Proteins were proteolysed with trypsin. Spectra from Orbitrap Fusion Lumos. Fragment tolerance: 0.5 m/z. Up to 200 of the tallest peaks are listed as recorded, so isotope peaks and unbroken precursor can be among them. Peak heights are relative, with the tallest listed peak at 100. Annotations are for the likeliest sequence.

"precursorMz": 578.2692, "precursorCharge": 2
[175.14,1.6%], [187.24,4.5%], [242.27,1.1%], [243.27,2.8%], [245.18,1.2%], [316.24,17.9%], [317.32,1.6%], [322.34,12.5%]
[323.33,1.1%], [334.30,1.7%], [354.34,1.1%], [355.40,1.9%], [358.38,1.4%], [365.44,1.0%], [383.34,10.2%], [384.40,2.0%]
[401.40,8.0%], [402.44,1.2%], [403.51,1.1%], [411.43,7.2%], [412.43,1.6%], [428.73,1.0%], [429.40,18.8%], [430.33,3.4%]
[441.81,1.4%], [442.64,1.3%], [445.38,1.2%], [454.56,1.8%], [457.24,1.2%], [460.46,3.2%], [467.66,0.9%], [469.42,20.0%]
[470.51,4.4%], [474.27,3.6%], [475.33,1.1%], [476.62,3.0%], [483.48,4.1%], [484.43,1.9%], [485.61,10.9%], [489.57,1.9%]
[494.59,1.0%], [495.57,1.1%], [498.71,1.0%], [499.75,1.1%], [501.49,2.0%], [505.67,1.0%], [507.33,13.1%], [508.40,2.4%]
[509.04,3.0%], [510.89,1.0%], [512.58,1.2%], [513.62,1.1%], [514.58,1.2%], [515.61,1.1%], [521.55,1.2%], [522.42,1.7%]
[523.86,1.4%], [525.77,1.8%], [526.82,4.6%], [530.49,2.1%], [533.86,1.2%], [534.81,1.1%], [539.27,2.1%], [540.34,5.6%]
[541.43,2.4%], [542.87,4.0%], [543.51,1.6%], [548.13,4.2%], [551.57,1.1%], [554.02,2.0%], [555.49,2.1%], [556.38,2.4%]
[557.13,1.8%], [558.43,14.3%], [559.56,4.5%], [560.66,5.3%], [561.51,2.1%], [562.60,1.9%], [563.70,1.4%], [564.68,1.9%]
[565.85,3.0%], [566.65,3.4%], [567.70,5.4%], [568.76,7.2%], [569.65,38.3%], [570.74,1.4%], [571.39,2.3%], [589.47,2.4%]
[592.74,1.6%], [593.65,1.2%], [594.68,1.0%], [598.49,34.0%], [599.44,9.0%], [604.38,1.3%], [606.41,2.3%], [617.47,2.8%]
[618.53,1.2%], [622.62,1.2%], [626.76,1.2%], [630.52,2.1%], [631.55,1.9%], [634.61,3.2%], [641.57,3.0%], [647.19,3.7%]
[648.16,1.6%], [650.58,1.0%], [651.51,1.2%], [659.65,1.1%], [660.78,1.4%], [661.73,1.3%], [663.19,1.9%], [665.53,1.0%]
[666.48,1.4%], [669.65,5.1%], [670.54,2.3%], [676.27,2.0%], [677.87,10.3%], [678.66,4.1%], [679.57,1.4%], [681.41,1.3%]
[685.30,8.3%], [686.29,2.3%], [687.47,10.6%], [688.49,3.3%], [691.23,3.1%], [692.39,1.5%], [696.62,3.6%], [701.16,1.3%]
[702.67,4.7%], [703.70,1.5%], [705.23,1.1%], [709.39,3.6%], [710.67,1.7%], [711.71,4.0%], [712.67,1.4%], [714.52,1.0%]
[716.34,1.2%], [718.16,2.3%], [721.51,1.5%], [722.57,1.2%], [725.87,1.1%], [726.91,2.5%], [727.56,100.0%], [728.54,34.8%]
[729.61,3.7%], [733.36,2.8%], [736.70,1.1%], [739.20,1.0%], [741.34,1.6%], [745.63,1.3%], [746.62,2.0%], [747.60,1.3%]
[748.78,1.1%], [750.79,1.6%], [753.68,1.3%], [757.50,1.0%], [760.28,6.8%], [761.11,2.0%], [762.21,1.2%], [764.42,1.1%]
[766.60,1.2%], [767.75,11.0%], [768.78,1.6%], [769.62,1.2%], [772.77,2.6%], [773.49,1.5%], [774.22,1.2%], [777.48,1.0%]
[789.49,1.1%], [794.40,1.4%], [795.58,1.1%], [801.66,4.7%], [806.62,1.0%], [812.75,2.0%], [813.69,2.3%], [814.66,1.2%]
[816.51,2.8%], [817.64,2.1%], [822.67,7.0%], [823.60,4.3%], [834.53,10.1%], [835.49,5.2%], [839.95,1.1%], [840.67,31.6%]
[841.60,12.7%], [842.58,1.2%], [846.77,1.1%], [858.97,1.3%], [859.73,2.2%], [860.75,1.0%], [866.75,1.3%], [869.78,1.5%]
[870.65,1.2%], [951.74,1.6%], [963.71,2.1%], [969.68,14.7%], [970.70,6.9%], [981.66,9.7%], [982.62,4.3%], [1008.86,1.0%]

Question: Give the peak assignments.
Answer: 322.34 y2; 469.42 y3; 598.49 y4; 727.56 y5; 840.67 y6; 969.68 y7; 485.61 y7^2; 187.24 b2; 316.24 b3; 429.40 b4; 558.43 b5; 687.47 b6; 834.53 b7; 981.66 b8; 822.67 y6-H2O; 411.43 b4-H2O; 540.34 b5-H2O; 816.51 b7-H2O; 401.40 a4; 569.65 prec-H2O^2; 412.43 b4-H2O+i; 430.33 b4+i; 470.51 y3+i; 541.43 b5-H2O+i; 559.56 b5+i; 599.44 y4+i; 688.49 b6+i; 728.54 y5+i; 835.49 b7+i; 841.60 y6+i; 970.70 y7+i; 982.62 b8+i

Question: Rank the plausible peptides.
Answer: ADEIEEFFR
Estimated confidence: very high, 99%

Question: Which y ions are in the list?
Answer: y2, y3, y4, y5, y6 and y7.